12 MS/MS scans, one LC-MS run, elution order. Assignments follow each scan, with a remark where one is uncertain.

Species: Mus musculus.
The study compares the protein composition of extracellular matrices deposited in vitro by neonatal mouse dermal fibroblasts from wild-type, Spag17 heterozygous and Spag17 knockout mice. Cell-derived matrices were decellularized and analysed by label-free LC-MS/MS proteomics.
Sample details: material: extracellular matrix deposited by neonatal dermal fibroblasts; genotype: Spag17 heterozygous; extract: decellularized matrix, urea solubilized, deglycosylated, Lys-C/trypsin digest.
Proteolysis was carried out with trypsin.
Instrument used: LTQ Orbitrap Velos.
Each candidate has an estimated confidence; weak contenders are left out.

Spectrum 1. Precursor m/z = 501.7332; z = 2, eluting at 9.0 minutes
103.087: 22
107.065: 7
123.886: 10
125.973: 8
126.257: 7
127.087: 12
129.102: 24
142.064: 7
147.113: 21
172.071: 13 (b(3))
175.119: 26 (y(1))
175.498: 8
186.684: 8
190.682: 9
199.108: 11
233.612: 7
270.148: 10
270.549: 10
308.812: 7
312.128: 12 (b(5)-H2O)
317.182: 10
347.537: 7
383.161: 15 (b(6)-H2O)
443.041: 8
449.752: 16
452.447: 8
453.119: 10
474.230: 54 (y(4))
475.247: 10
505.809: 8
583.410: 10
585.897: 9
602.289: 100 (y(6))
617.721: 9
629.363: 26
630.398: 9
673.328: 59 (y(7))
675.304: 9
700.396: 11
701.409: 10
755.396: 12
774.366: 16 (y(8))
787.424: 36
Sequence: GGGGTAGAP[+15.9949]GER (0.70) / something else (0.30)

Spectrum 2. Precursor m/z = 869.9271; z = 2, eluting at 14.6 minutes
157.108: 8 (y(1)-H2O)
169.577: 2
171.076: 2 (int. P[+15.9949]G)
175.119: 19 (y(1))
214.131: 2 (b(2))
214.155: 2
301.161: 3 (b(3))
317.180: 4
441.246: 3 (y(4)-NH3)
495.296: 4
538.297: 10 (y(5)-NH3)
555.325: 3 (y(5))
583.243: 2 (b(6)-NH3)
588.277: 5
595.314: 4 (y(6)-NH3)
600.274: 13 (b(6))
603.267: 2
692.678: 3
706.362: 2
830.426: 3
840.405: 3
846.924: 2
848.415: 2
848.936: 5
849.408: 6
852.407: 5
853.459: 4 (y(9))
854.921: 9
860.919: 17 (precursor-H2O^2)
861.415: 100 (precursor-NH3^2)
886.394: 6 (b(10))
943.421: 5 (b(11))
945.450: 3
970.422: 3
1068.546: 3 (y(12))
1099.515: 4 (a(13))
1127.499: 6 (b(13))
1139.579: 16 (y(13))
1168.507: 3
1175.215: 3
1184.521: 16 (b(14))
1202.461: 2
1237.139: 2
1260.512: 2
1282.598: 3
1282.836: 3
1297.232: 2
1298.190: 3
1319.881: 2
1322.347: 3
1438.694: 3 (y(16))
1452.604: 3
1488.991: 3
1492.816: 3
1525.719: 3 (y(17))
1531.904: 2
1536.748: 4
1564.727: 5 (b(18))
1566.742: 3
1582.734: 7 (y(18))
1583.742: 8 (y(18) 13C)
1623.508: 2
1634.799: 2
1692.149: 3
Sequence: RGSP[+15.9949]GEAGSAGP[+15.9949]AGPP[+15.9949]GLR (0.75) / something else (0.25)

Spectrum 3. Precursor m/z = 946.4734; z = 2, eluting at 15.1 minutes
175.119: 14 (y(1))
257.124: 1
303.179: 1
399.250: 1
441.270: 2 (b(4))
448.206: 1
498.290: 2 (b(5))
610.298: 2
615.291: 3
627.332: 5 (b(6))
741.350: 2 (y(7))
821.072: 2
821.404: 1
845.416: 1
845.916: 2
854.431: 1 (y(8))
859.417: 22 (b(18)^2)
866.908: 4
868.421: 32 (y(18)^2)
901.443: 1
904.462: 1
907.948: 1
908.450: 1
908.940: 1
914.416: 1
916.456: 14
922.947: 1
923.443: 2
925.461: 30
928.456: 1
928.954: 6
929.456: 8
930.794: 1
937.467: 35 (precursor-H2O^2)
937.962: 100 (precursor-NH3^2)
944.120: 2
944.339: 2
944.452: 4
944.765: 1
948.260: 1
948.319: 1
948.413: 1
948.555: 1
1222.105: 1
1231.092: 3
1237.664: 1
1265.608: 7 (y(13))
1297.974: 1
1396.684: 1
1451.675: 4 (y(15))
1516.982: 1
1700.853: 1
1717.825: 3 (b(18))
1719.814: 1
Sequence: RGARGEP[+15.9949]GPSGLP[+15.9949]GPP[+15.9949]GER (0.30) / RGARGEP[+15.9949]GPSGLPGP[+15.9949]P[+15.9949]GER (0.05) / something else (0.65)
The peaks do not settle the modification site.

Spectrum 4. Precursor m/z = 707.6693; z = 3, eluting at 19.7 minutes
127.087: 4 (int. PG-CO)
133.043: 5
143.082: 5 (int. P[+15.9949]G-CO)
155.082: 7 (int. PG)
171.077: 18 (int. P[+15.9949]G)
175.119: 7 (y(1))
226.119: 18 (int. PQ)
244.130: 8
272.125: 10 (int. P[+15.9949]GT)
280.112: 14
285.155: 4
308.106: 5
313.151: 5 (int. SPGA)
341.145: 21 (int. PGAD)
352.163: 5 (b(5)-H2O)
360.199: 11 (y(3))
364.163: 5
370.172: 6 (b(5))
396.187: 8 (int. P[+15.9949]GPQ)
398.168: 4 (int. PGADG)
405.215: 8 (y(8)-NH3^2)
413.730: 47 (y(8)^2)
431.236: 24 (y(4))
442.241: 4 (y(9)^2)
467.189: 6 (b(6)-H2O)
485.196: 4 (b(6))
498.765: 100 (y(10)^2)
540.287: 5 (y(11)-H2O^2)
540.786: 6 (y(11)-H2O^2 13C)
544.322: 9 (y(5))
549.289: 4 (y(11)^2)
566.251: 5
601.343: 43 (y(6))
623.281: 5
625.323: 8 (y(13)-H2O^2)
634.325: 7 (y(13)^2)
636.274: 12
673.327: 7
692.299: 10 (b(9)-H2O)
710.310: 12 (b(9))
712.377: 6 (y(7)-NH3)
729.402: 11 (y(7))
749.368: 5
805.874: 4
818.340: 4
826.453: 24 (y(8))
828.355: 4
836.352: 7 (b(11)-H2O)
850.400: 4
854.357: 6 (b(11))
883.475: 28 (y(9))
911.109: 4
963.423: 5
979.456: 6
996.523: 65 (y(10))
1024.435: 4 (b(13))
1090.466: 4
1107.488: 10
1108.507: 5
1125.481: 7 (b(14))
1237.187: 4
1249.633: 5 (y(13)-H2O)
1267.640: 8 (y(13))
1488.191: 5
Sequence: GSPGADGPAGSP[+15.9949]GTP[+15.9949]GPQGIAGQR (0.75) / something else (0.25)

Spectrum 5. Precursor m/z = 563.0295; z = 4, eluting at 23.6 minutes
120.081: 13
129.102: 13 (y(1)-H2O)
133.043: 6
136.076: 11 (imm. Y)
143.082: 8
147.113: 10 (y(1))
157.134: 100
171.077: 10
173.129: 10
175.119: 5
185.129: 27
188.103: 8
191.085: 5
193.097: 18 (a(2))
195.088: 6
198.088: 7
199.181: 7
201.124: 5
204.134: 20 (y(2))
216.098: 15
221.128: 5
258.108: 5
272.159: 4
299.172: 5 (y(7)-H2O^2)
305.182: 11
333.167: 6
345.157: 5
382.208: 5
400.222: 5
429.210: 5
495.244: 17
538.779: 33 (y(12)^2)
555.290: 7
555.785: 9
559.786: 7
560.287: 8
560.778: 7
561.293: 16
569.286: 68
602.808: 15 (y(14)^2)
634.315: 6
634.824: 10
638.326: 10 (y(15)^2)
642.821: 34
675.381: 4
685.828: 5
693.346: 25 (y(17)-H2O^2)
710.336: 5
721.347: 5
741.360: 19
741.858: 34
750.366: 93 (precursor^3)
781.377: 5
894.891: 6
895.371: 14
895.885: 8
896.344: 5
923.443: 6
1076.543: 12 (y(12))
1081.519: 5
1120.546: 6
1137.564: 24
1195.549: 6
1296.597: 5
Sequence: GYP[+15.9949]GSIGPTGAAGAP[+15.9949]GPHGSVGPAGK (0.30) / something else (0.70)

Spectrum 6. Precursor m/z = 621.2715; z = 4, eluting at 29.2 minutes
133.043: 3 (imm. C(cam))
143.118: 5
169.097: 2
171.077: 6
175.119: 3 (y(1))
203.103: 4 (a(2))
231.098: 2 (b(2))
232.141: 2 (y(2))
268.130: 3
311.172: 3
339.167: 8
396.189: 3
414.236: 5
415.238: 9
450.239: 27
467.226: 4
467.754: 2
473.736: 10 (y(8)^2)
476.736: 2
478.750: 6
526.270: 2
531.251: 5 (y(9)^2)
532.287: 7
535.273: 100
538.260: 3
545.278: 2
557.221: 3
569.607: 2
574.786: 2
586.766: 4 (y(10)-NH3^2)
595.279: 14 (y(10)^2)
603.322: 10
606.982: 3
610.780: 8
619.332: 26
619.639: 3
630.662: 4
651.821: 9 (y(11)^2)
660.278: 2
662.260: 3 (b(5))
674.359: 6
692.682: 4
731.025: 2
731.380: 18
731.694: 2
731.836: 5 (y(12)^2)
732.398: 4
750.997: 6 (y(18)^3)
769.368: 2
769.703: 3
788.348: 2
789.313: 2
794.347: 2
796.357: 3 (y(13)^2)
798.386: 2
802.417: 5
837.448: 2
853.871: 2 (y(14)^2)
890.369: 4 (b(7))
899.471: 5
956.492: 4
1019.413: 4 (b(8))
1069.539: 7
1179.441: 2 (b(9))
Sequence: TEC[+57.0215]RDIDEC[+57.0215]LQN[+0.9840]GRIC[+57.0215]NNGR at M+1 (0.90)
Formula: C94H157N35O38S3
Calculated mass: 2480.0591 Da
Cleavages seen: 11 of 19
Protein: Fibrillin-1 (Fbn1, Q61554)
Position in protein: 528-547
Taxon: Mus musculus

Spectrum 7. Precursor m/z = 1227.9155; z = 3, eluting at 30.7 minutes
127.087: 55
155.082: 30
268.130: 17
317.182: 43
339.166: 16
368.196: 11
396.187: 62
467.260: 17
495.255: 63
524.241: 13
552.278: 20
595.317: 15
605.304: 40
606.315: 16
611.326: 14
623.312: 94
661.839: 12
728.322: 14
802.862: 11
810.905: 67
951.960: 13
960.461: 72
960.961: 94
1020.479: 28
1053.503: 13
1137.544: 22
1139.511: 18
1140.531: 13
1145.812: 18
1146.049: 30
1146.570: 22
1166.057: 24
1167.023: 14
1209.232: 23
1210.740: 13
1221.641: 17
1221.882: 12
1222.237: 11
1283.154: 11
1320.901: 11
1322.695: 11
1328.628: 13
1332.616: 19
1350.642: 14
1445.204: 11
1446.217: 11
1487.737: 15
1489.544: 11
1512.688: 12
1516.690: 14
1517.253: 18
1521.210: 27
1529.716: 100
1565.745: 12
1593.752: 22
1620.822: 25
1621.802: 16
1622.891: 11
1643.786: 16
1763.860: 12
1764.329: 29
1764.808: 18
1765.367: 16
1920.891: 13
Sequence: no reliable match

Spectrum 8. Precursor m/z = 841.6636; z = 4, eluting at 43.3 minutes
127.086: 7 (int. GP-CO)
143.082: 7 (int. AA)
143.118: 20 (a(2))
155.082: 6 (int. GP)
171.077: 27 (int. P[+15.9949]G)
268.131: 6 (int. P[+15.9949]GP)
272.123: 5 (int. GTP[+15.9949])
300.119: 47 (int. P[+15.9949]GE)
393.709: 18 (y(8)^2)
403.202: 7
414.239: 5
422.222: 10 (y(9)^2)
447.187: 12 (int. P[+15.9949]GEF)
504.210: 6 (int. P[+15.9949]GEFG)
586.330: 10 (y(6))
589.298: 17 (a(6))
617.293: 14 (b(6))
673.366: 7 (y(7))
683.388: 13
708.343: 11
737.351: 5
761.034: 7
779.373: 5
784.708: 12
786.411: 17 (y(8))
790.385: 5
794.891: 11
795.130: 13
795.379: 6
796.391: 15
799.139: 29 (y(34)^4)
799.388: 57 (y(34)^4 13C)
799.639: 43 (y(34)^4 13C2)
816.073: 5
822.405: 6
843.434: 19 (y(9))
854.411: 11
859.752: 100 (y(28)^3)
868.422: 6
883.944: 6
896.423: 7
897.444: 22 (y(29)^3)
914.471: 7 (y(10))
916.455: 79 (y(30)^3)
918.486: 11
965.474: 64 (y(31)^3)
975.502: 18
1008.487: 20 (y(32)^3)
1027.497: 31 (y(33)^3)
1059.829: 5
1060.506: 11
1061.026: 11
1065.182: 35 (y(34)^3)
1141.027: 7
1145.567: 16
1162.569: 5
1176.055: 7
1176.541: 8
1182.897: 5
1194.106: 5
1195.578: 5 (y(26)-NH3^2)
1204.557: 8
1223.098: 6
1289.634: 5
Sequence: GLP[+15.9949]GEFGLP[+15.9949]GPAGPRGERGTP[+15.9949]GESGAAGP[+15.9949]SGPIGSR (0.25) / something else (0.75)

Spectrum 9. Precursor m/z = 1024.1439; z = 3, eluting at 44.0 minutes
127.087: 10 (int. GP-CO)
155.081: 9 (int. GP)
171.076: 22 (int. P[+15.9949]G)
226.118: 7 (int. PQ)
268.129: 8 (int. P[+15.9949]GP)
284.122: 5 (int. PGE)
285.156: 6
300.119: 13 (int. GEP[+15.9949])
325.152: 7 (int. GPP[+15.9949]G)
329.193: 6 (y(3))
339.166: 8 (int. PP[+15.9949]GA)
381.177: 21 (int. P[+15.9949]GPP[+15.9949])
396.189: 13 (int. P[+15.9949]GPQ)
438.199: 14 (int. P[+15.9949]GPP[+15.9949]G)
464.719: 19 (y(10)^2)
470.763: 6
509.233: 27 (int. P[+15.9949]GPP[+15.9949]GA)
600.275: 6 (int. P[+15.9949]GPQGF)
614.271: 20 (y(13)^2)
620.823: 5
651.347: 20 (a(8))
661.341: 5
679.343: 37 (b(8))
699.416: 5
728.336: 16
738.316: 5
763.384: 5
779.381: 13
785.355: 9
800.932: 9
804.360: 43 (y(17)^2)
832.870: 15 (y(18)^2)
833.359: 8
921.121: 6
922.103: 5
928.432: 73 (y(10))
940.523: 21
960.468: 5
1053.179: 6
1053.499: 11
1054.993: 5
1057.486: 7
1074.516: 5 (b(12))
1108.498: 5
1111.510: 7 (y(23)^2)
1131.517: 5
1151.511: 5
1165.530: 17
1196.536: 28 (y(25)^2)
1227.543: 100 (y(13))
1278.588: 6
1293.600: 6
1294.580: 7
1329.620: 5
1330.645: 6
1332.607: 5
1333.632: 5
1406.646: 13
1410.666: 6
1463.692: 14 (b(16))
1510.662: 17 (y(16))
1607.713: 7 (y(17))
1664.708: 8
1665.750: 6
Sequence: GLP[+15.9949]GPP[+15.9949]GAP[+15.9949]GPQGFQGPPGEP[+15.9949]GEPGGSGPM[+15.9949]GPR (0.20) / GLP[+15.9949]GP[+15.9949]PGAP[+15.9949]GPQGFQGPPGEP[+15.9949]GEP[+15.9949]GGSGPMGPR (0.15) / something else (0.65)
The peaks do not settle the modification site.

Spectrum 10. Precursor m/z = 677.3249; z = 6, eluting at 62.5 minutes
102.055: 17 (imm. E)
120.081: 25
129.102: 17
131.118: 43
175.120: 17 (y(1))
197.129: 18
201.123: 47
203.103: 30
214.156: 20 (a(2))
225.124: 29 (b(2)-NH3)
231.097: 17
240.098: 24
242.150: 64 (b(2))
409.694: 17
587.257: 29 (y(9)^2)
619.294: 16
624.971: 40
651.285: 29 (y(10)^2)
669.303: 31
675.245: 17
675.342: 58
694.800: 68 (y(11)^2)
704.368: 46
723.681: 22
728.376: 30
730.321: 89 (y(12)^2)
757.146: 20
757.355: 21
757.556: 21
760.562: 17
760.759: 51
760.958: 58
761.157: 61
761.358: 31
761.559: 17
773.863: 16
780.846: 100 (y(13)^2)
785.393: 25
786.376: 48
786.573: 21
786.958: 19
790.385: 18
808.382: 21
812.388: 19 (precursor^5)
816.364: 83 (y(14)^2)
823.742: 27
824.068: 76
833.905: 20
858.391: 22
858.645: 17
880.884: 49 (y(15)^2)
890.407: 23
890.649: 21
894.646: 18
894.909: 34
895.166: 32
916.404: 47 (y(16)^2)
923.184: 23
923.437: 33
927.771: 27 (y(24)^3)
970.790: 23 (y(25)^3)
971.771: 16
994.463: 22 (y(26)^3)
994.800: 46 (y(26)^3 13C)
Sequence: IQQLEEAHQAETEALRHELAEATASQHRAESEC[+57.0215]ER at M+1 (0.85) / something else (0.15)
Formula: C165H265N55O63S
Calculated mass: 4056.8944 Da
Cleavages seen: 13 of 34
Protein: Nuclear mitotic apparatus protein 1 (Numa1, E9Q7G0)
Position in protein: 765-799
Taxon: Mus musculus

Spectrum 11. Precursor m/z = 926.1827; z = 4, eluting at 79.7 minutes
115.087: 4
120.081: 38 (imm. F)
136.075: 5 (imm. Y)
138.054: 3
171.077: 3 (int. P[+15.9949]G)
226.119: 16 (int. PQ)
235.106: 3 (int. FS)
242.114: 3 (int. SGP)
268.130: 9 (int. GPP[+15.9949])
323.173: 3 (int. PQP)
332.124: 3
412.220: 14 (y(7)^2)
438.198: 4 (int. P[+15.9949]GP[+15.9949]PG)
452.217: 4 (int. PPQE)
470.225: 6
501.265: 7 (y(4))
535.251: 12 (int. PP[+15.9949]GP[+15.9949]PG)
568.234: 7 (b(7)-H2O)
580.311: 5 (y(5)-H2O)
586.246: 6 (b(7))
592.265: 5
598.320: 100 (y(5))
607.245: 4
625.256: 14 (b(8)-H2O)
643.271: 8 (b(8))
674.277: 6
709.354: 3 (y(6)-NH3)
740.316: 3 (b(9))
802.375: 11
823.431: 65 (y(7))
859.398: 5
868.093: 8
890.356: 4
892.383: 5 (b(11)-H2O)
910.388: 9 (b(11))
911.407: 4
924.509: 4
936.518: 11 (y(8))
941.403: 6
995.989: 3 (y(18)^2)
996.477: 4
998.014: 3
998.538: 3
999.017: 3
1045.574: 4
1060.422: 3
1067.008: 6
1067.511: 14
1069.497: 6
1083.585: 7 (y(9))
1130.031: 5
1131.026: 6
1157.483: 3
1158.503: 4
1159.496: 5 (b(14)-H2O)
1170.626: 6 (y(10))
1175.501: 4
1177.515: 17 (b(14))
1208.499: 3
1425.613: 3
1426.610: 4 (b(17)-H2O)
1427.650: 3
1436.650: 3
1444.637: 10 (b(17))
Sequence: TGDSGPAGPP[+15.9949]GP[+15.9949]PGPP[+15.9949]GP[+15.9949]PGPPSGGYDFSFLPQPPQEK (0.10) / TGDSGPAGPP[+15.9949]GP[+15.9949]PGP[+15.9949]PGPP[+15.9949]GPPSGGYDFSFLPQPPQEK (0.10) / TGDSGPAGPP[+15.9949]GPP[+15.9949]GP[+15.9949]PGP[+15.9949]PGPPSGGYDFSFLPQPPQEK (0.10) / something else (0.70)
The peaks do not settle the modification site.

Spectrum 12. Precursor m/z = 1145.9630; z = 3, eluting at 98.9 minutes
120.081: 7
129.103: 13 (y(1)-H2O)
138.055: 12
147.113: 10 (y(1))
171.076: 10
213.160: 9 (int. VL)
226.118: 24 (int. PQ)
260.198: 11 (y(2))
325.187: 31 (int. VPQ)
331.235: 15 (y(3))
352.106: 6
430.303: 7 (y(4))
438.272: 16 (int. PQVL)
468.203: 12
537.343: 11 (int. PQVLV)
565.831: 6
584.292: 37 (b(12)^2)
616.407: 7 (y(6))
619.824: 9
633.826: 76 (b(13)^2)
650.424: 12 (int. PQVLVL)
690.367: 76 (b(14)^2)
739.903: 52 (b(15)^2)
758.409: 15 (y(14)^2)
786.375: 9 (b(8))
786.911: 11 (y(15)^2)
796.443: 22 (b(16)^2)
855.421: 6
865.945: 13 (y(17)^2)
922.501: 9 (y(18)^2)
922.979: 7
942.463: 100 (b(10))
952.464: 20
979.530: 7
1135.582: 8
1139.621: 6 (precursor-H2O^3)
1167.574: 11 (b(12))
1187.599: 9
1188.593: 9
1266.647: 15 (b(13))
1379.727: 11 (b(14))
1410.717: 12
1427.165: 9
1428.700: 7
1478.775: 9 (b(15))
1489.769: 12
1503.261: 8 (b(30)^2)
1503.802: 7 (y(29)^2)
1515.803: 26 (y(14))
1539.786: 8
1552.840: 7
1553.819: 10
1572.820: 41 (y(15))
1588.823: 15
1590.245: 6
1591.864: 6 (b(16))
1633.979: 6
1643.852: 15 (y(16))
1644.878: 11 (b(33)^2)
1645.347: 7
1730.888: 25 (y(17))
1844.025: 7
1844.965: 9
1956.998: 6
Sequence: AGGSRVEEGVPQVLVLISAGPSSDEIRDSVVALK at M+1 (0.99)
Formula: C148H252N42O51
Calculated mass: 3433.8417 Da
Cleavages seen: 17 of 33
Protein: Collagen alpha-3(VI) chain (Col6a3, E9PWQ3)
Position in protein: 336-369
Taxon: Mus musculus